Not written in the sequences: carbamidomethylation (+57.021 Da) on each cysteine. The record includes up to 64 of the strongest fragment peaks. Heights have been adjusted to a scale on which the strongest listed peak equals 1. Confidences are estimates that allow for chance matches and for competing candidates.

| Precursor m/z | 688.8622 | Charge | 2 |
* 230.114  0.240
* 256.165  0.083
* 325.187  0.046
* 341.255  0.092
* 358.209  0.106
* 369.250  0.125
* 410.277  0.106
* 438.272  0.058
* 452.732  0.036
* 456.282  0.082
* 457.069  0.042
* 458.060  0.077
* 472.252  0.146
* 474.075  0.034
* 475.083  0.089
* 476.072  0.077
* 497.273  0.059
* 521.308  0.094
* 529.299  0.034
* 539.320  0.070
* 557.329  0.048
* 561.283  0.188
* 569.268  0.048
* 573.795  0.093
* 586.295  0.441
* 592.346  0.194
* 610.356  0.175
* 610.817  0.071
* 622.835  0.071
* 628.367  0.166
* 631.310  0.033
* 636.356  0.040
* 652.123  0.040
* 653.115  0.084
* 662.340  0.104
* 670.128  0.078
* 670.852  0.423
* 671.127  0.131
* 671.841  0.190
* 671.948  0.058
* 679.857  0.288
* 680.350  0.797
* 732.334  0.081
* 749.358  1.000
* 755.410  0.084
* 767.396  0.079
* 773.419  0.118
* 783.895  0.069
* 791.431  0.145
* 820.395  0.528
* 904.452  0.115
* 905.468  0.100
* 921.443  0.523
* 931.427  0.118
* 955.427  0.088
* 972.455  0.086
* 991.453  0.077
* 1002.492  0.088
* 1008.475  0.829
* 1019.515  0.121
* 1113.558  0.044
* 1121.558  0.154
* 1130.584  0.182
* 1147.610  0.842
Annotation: y2 +PN 230.114; y3 +K 358.209; y4 +N 472.252; y5 +N 586.295; y6 +Y 749.358; y7 +A 820.395; y8 +T 921.443; y9 +S 1008.475; y10 +L 1121.558; y10²⁺ 561.283; y11²⁺ +V 610.817; b3 +VGV 256.165; b4 +L 369.250; b5 +S 456.282; b6 +T 557.329; b7 +A 628.367; b8 +Y 791.431; b9 +N 905.468; b10 +N 1019.515; b11 +K 1147.610; b12²⁺ +P 622.835; y5-NH3 569.268; y6-NH3 732.334; y9-NH3 991.453; b5-H2O 438.272; b6-H2O 539.320; b7-H2O 610.356; b8-H2O 773.419; b10-NH3 1002.492; b11-NH3 1130.584; a4 341.255; prec-H2O²⁺ 679.857; prec-NH3²⁺ 680.350
Putative peptide: VGVLSTAYNNKPN (0.99)
Calculated monoisotopic mass: 1375.7096 Da; Mass error: +0.2 ppm; Matched intensity: 74%; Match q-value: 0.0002; Precursor neutral mass: 1375.710 Da

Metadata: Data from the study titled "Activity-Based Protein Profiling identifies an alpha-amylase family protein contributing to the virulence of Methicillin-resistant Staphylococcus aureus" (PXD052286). Organism(s): Staphylococcus aureus. The sample: strain: USA300 JE2; material: cells; medium: tryptic soy agar with 100 mM MgCl2; time: 24 h growth; extract: streptavidin enrichment of probe-labelled proteins. The digesting enzyme was trypsin. The fragmentation method was CID, and the measurements were made on LTQ Orbitrap.